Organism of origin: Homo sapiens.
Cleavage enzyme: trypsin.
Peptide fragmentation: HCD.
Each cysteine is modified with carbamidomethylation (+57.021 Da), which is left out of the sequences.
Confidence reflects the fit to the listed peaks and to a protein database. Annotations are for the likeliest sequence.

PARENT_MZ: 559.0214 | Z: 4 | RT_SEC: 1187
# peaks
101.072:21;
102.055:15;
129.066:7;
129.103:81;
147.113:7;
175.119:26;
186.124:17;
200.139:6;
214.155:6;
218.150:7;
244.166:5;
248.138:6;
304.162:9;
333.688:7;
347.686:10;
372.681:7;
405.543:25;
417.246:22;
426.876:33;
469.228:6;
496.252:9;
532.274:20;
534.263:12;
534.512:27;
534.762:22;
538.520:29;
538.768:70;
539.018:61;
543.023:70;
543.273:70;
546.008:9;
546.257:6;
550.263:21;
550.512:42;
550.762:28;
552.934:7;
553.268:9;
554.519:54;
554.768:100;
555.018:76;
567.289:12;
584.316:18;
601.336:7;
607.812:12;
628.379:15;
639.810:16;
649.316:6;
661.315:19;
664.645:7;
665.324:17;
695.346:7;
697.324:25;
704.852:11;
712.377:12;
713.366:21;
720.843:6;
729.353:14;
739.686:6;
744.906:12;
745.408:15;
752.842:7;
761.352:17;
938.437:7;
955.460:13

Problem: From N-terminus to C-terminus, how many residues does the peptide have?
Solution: The peptide is 18 residues long.

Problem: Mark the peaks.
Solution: 175.119 = y1+; 304.162 = y2+; 417.246 = y3+; 532.274 = y4+; 661.315 = y5+; 639.810 = y10++; 426.876 = y10+++; 697.324 = y11++; 761.352 = y12++; 664.645 = y16+++; 584.316 = b5+; 712.377 = b6+; 955.460 = b8+; 649.316 = b11++; 713.366 = b12++; 607.812 = y10-CH4SO++; 665.324 = y11-CH4SO++; 729.353 = y12-CH4SO++; 752.842 = y12-NH3++; 496.252 = b4-NH3+; 248.138 = b4-H2O++; 567.289 = b5-NH3+; 695.346 = b6-NH3+; 347.686 = b6-H2O++; 938.437 = b8-NH3+; 469.228 = b8-H2O++; 704.852 = b12-NH3++; 101.072 = a1+; 214.155 = a2+; 543.023 = p-CH4SO++++; 554.519 = p-H2O++++; 554.768 = p-NH3++++; 102.055 = imm E; 543.273 = p-CH4SO++++ isotope; 555.018 = p-NH3++++ isotope

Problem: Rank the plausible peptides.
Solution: QLRDAQQDARDKM(ox)EDIER [0.99]

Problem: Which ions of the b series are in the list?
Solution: b5, b6, b8, b11 and b12.

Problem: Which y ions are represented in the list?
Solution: y1, y2, y3, y4, y5, y10, y11, y12 and y16.